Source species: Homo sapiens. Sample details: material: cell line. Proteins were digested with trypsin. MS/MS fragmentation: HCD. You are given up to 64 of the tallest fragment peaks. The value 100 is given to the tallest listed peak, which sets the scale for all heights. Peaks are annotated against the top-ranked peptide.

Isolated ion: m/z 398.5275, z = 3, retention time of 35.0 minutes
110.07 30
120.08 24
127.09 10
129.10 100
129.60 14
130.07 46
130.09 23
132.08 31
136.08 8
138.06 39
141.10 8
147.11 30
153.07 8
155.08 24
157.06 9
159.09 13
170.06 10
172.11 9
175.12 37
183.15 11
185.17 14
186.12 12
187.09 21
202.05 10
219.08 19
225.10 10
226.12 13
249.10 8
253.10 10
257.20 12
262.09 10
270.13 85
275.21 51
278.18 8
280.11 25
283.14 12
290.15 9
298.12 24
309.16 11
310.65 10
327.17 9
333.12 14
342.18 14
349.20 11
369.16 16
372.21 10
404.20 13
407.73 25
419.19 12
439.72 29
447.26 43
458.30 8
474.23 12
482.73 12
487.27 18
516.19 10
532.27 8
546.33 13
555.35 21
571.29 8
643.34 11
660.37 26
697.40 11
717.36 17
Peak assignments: y1-H2O (129.10) | y2 (275.21) | y4 (447.26) | y1 (147.11) | y8++ (439.72) | y6 (660.37) | y8-CH4SO++ (407.73) | b2-H2O (298.12) | y1-NH3 (130.09) | b3-H2O (369.16) | y2-NH3++ (129.60) | AM(ox)N internal (333.12) | imm. W (159.09) | y5 (546.33) | y7++ (404.20) | y2-H2O (257.20) | y6-NH3 (643.34) | b4-H2O (516.19) | y7-CH4SO++ (372.21)
Sequence: EWAM(ox)NVGDKK
Assignment confidence: confident
Formula: C51H80N14O17S
Theoretical neutral mass: 1192.5547 Da
Error: +5.0 ppm
Bond coverage: 7 of 9
Protein's organism: Homo sapiens
Residues the ladder does not order: E1-W2, G7-D8